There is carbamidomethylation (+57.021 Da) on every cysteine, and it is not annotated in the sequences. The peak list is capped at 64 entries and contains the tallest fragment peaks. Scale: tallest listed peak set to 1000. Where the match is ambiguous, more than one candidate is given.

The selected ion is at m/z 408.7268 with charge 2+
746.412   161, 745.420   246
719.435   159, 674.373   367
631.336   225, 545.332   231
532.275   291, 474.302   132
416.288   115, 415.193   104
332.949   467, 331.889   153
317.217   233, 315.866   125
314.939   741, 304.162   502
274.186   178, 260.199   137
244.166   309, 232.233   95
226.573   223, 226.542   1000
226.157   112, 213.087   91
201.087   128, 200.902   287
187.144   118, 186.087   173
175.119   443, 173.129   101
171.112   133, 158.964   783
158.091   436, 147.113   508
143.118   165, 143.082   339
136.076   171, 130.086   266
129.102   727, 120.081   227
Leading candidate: AAEEVGIK
Posterior probability: 99%
Modifications: none
Elemental formula: C35H61N9O13
Intensity explained: 28%
Cleavages seen: 7 of 7
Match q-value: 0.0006
Peak identities: y1-H2O = 129.10, y1-NH3 = 130.09, b2 = 143.08, y1 = 147.11, y2 = 260.20, y3 = 317.22, y4 = 416.29, y5 = 545.33, y6 = 674.37, y7 = 745.42

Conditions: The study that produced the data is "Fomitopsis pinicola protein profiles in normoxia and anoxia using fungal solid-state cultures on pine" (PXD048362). The sample material stems from Fomitopsis pinicola. Peptides were generated by digestion with trypsin. The instrument in this experiment was Orbitrap Exploris 480.